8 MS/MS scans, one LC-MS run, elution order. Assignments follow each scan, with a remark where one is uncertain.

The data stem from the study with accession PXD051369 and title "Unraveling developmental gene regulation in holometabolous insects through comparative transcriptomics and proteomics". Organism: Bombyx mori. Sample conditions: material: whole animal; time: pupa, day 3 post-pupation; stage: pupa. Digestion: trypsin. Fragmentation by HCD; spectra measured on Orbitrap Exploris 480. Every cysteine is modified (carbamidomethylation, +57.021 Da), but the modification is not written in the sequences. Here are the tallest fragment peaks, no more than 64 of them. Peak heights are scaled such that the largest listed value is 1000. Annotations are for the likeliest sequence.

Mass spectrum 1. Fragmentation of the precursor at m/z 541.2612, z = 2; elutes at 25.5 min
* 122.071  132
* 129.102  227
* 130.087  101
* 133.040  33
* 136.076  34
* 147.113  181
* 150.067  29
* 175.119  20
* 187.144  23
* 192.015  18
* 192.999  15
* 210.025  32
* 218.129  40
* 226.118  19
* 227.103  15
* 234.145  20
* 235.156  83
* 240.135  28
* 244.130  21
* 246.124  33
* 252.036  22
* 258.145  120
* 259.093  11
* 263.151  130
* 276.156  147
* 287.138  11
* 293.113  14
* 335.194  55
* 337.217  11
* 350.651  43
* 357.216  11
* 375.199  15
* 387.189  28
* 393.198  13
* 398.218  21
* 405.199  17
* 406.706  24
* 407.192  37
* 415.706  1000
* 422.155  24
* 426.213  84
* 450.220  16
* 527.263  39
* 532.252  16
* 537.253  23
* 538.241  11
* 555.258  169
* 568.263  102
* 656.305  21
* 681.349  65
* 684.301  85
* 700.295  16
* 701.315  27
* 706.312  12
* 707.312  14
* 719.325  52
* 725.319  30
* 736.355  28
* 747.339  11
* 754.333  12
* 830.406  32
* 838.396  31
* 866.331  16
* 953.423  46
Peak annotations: 147.113 y1 +K | 276.156 y2 +E | 953.423 y8 | 258.145 b2 +KE | 129.102 y1-H2O | 130.087 y1-NH3 | 240.135 b2-H2O
Call: KEGEKM[Oxidation]SEK
Confidence in the match: medium

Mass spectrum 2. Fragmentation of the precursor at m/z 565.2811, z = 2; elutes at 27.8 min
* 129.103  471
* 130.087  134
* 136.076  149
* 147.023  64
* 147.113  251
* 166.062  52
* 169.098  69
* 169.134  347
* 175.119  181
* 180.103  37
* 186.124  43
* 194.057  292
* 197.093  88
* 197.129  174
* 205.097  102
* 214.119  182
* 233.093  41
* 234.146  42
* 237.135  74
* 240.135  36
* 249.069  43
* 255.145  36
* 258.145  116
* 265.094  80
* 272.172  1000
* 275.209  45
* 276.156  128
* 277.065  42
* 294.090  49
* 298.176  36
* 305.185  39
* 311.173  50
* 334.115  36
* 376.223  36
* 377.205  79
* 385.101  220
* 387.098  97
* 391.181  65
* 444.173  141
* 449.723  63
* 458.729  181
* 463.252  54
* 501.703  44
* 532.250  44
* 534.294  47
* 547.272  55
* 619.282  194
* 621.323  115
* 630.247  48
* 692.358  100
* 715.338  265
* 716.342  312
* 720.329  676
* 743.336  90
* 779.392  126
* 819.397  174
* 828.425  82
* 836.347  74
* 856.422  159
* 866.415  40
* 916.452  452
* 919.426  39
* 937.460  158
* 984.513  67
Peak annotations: 175.119 y1 +R | 532.250 y4 +ENN | 619.282 y5 +S | 720.329 y6 +T | 819.397 y7 +V | 916.452 y8 +P | 458.729 y8^2 | 214.119 b2 +VN | 311.173 b3 +P | 449.723 y8-H2O^2 | 197.093 b2-NH3 | 186.124 a2 | 298.176 PVT internal
Call: VNPVTSENNR
Confidence in the match: fairly high
Formula: C45H76N16O18; Order not fixed by the main ion series: V1-N2, E7-N9

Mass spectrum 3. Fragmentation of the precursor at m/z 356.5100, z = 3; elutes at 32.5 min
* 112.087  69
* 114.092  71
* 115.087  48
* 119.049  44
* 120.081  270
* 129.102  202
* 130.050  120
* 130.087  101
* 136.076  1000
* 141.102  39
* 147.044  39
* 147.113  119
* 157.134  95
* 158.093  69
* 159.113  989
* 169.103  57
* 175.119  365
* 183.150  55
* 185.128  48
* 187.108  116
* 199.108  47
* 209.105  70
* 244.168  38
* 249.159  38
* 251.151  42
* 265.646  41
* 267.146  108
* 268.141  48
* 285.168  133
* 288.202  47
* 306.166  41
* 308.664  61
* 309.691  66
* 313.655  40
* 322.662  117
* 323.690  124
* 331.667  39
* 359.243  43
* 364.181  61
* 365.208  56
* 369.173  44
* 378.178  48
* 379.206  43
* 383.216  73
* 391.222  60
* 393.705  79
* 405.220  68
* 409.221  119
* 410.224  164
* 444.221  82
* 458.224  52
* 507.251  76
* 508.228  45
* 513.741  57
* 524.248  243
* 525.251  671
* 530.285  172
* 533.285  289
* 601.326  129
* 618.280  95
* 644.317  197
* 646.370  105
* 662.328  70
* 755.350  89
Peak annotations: none made
Call: no reliable match

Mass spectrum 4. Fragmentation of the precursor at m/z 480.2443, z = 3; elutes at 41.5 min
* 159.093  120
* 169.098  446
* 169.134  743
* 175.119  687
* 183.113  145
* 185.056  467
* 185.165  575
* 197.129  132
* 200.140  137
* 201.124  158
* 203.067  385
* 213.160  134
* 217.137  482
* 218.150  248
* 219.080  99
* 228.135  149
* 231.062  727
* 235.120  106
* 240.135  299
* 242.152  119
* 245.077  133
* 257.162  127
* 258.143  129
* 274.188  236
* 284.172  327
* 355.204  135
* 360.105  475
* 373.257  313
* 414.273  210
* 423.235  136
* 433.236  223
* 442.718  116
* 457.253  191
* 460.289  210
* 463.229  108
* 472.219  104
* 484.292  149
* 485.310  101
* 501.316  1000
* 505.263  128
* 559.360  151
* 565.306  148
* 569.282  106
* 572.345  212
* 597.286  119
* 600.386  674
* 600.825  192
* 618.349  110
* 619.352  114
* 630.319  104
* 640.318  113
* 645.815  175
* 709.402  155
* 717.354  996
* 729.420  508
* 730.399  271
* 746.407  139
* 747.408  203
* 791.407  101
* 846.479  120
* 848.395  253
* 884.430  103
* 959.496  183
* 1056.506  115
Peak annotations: none made
Call: unassigned
Seems to contain ions of: DDEVQVVR/2 at m/z 480.24, with 175.119 y1 | 231.062 b2 | 274.188 y2 | 360.105 b3 | 373.257 y3 | 501.316 y4 | 600.386 y5 | 729.420 y6

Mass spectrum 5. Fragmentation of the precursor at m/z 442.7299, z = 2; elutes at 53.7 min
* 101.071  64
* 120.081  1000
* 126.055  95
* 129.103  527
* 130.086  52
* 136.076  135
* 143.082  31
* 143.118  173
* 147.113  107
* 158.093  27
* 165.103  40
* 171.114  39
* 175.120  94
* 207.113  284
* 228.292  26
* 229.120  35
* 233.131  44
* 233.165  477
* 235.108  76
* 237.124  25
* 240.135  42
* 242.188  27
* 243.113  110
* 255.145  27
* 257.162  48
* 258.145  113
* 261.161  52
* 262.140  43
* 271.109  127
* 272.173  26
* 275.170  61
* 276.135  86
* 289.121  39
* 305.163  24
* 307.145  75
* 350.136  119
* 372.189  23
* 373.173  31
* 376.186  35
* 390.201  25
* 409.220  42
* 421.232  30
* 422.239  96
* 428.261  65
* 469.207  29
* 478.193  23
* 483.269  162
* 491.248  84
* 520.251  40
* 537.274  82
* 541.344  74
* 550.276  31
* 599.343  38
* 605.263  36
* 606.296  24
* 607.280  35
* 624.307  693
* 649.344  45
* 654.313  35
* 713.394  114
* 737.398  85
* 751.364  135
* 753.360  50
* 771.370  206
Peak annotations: 147.113 y1 +K | 275.170 y2 +Q | 422.239 y3 +F | 537.274 y4 +D | 624.307 y5 +S | 771.370 y6 +F | 261.161 b2 +IF | 129.103 y1-H2O | 130.086 y1-NH3 | 257.162 y2-H2O | 258.145 y2-NH3 | 606.296 y5-H2O | 607.280 y5-NH3 | 753.360 y6-H2O | 233.165 a2 | 207.113 FS-CO internal | 235.108 FS internal | 276.135 FQ internal | 350.136 FSD internal | 478.193 SDFQ internal | 101.071 imm. Q | 120.081 imm. F
Call: IFSDFQK
Confidence in the match: fairly high
Formula: C42H61N9O12; Order not fixed by the main ion series: none

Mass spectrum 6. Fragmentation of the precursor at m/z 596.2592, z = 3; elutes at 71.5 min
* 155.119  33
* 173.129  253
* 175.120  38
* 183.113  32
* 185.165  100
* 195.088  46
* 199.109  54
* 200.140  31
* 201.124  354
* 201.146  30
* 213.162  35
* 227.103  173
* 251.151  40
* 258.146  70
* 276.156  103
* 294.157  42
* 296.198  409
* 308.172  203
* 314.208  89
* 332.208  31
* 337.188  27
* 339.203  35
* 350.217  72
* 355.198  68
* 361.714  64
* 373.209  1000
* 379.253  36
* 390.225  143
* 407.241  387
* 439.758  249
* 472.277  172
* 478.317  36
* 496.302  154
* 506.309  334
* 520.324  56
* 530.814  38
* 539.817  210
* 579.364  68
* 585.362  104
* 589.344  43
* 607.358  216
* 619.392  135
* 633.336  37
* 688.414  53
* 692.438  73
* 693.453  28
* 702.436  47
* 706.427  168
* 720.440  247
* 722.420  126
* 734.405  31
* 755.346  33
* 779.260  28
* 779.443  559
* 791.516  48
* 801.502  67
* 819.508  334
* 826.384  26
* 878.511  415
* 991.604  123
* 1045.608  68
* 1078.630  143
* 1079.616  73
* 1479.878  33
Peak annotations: none made
Call: no reliable match
Seems to contain ions of: LSIVGHLVPEK/2 at m/z 596.36, with 201.124 b2 | 276.156 y2 | 314.208 b3 | 373.209 y3 | 472.277 y4 | 585.362 y5 | 607.358 b6 | 720.440 b7 | 722.420 y6 | 779.443 y7 | 819.508 b8 | 878.511 y8 | 1045.608 b10 | 1078.630 y10

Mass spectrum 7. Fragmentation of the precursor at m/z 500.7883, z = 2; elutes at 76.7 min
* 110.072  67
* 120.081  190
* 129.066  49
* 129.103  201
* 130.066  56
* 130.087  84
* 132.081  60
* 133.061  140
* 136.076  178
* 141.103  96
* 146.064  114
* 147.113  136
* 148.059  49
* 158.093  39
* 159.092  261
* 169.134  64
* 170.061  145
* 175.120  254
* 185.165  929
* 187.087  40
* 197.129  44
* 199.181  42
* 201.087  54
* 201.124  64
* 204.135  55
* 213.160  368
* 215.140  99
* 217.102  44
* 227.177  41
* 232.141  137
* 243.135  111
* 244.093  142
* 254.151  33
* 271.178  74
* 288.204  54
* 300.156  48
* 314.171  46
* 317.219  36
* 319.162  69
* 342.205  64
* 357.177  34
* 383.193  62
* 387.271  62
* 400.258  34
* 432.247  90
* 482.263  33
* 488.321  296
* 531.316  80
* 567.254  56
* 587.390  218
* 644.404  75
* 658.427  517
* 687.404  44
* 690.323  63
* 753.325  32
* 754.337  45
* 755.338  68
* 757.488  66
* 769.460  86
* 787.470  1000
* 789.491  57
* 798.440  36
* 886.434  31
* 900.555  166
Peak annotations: 147.113 y1 +K | 319.162 y3 +GD | 432.247 y4 +L | 531.316 y5 +V | 644.404 y6 +L | 757.488 y7 +L | 244.093 b2 +DQ | 357.177 b3 +L | 129.103 y1-H2O | 130.087 y1-NH3
Call: DQLLVLGDK
Confidence in the match: fairly high
Formula: C44H77N11O15; Order not fixed by the main ion series: D1-Q2, G7-D8
Likely also present: VLEAVTVLR/2 at m/z 500.31, with 175.120 y1 | 213.160 b2 | 288.204 y2 | 342.205 b3 | 387.271 y3 | 488.321 y4 | 587.390 y5 | 658.427 y6 | 787.470 y7 | 900.555 y8

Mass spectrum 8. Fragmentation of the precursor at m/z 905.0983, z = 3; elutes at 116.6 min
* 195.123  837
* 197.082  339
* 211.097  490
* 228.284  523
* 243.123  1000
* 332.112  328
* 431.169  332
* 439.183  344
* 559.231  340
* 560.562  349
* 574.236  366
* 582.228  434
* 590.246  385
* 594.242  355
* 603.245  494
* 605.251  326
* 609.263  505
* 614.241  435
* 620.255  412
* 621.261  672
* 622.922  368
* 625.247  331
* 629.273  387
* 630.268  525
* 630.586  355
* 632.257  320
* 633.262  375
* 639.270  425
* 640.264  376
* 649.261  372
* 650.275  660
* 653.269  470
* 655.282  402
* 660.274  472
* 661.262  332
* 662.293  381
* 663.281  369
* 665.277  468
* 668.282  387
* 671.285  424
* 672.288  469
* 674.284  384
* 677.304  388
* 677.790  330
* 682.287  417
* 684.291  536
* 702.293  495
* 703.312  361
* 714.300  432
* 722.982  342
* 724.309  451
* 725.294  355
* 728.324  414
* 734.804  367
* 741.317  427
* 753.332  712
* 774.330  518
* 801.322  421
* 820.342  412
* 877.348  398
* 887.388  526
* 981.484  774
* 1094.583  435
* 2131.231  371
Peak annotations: none made
Call: no peptide assigned